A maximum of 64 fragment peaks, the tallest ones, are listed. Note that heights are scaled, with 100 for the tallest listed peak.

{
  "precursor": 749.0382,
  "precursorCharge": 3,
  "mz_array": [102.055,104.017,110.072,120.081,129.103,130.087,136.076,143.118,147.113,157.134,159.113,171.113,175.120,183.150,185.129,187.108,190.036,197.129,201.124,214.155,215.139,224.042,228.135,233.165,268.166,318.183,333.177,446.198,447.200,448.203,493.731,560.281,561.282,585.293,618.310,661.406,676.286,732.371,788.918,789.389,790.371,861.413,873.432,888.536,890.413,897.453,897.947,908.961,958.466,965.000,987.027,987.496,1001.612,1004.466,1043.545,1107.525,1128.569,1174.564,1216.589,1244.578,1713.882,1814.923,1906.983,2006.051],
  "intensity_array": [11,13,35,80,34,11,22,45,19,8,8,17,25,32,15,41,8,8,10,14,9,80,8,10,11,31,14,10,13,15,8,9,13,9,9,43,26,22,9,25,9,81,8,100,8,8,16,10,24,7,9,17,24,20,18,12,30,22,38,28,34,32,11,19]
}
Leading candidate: AIRDEFEPIGLNTLNNN[+0.9840]GEK
Probability: 98%
Modified residues: deamidation on N17 | Calculated mass: 2244.1022 Da | Error: -4.2 ppm | Matched intensity: 33% | Bonds covered: 13 of 19 | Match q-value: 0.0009 | Protein match: Protein hit (hit, O07513) | Position in protein: 74-93
Ion assignments:
102.055,immonium E
120.081,immonium F
129.103,y1-H2O
130.087,y1-NH3
147.113,y1
157.134,a2
185.129,b2
268.166,int. PIG
333.177,y3
448.203,y4
493.731,y9-H2O++
585.293,b5
676.286,y6
732.371,b6
861.413,b7
890.413,y8
958.466,b8
1004.466,y9
1128.569,b10
1174.564,y11

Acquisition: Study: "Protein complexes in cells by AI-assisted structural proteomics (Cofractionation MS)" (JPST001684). Organism: Bacillus subtilis subsp. subtilis str. 168. Recorded for this sample: strain: 168. The sample was digested using trypsin. MS/MS acquired on Q Exactive.